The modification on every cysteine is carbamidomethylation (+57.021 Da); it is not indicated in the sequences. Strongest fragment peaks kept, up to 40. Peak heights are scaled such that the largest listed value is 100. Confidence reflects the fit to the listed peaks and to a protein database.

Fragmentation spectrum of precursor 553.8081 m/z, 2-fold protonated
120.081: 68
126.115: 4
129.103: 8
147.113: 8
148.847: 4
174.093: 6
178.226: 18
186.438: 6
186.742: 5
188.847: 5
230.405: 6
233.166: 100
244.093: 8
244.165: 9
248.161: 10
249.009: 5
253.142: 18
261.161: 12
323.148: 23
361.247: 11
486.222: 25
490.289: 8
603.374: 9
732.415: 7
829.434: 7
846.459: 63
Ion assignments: 233.17 a(2), 120.08 immonium F, 846.46 y(7), 486.22 internal NEIE, 261.16 b(2), 361.25 y(3), 248.16 y(2), 603.37 y(5), 147.11 y(1), 129.10 y(1)-H2O, 244.09 internal NE, 490.29 y(4), 829.43 y(7)-NH3, 732.42 y(6)
Proposed peptide: FINEIEITK
Estimated confidence: 99%
Modifications: none | Elemental formula: C51H83N11O16 | Monoisotopic mass: 1105.6019 Da | Share of listed intensity explained: 76% | Bonds covered: 7 of 8 | Protein match: Condensin-2 complex subunit G2, putative (PBANKA_1312000, A0A509APC4) | Location: 983-991 | Taxon: Plasmodium berghei | Order not shown by the fragments: F1-I2

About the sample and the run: The sample analysed here came from Plasmodium berghei ANKA. The study examines how the cGMP-dependent protein kinase PKG controls calcium signals in malaria parasites through its partner protein ICM1. Phosphoproteomic analysis in Plasmodium berghei gametocytes maps a densely phosphorylated ICM1 region whose phosphorylation depends on PKG activity. Proteins separated by SDS-PAGE, 180-220 kDa band excised, in-gel trypsin digestion, TiO2 then Fe-NTA phosphopeptide enrichment; nanoLC C18 90 min gradient, Orbitrap Fusion Lumos DDA with HCD. Sample conditions: strain: ANKA. Protein cleavage by trypsin. The mass spectrometer used for acquisition was Orbitrap Fusion Lumos.